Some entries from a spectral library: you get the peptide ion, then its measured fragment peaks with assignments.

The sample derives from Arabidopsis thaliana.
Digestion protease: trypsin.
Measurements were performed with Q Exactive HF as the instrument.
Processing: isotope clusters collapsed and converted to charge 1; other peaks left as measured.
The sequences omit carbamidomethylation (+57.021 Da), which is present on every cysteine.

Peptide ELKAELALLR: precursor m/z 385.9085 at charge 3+
84.045(73) imm E-H2O, 84.081(183) imm K-NH3, 86.097(999) imm L/I, 87.044(39), 89.060(242),
101.060(44), 102.055(92) a1, 103.039(291), 116.071(50), 120.081(154),
129.102(247), 130.050(42), 131.070(38), 133.086(336), 136.076(57),
143.118(43), 145.086(31), 147.113(49), 157.133(140) int. LA-CO, 158.092(50) y1-NH3,
173.128(39), 175.119(370) y1, 177.113(77) b3-H2O 2+, 185.128(111) int. LA, 185.164(36),
191.090(37), 197.128(70), 199.180(50), 201.124(36), 201.147(83) y3 2+,
215.139(49) a2, 232.140(41), 235.115(42), 271.176(126) y2-NH3, 288.203(520) y2,
327.203(67), 336.126(20), 353.217(49) b3-H2O, 369.213(57) b7-H2O 2+, 375.234(78),
379.207(44), 401.287(805) y3, 406.245(93), 424.255(213) b4-H2O, 442.265(89) b4,
456.255(48), 464.254(57), 472.324(648) y4, 488.317(102), 492.317(36),
512.815(19), 525.303(77), 535.285(37), 553.298(353) b5-H2O, 569.339(65),
571.306(78) b5, 585.406(137) y5, 630.389(32), 638.383(33), 648.372(30),
656.432(33), 666.380(167) b6-H2O, 668.408(28), 913.580(49) y8
How sure: 0.99

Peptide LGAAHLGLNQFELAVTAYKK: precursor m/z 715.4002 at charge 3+
157.134(38) int. LA-CO, 171.113(100) b2, 183.150(37), 185.129(47) int. LA, 201.125(34) int. VT,
242.150(63) b3, 243.110(70) int. NQ, 254.151(38), 272.171(90), 275.207(119) y2,
277.117(99) int. FE, 292.166(97) int. YK, 343.200(34) int. AVTA, 422.254(48) a5, 438.271(138) y3,
450.247(112) b5, 509.310(117) y4, 544.262(100), 563.329(157) b6, 610.355(353) y5,
612.330(55), 620.357(100) b7, 637.376(38), 649.698(52), 651.254(39),
661.848(35), 679.332(75), 694.338(156), 701.352(40), 707.346(34),
709.425(448) y6, 733.436(131) b8, 734.420(82), 780.462(746) y7, 847.477(380) b9,
862.460(73), 864.506(391), 893.545(679) y8, 947.546(85) a10, 958.511(136) b10-NH3,
975.538(999) b10, 1004.584(100) y9-H2O, 1022.588(537) y9, 1059.559(56), 1077.582(241),
1094.610(181) a11, 1105.580(89) b11-NH3, 1122.603(266) b11, 1133.571(127), 1169.655(365) y10,
1200.644(89), 1234.618(38) b12-NH3, 1234.628(147), 1251.649(603) b12, 1279.702(83) y11-H2O,
1364.729(115) b13, 1431.694(304), 1435.779(43) b14, 1581.858(64) y14, 1694.949(152) y15,
1832.010(130) y16, 2031.109(85) y19, 2126.166(58), 2144.169(206)
How sure: 0.99

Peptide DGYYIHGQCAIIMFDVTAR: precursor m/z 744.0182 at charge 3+
169.134(35), 175.119(72) y1, 187.144(409), 199.072(39), 201.123(32) int. VT,
215.139(109), 217.137(56) int. IM-CO, 245.132(32) int. IM, 330.168(45), 336.119(52) b3,
345.105(36), 347.204(48) y3, 409.173(39), 415.181(40), 446.272(160) y4,
499.183(32) b4, 537.736(44), 559.235(35), 561.301(197) y5, 583.239(85) b10 2+,
649.343(54), 667.302(51), 708.368(495) y6, 732.380(64), 749.326(47) b6,
762.431(49), 839.408(598) y7, 845.449(57), 875.524(49), 932.488(92),
934.398(43) b8, 952.493(513) y8, 971.523(36), 974.583(77), 1002.402(39),
1003.416(49), 1045.568(36), 1046.555(38), 1065.581(81) y9, 1066.600(35),
1075.446(48), 1094.432(159) b9, 1100.585(148), 1128.574(121), 1137.475(52) a10,
1150.551(63), 1165.472(340) b10, 1166.499(135), 1201.692(40), 1250.563(71) a11,
1278.554(331) b11, 1314.778(72), 1391.640(54) b12, 1427.860(135), 1432.837(43),
1486.824(232), 1515.824(58), 1558.901(373), 1618.795(40) y14, 1671.983(217),
1787.016(109), 1901.054(224), 1999.055(112), 2016.077(999)
How sure: 0.99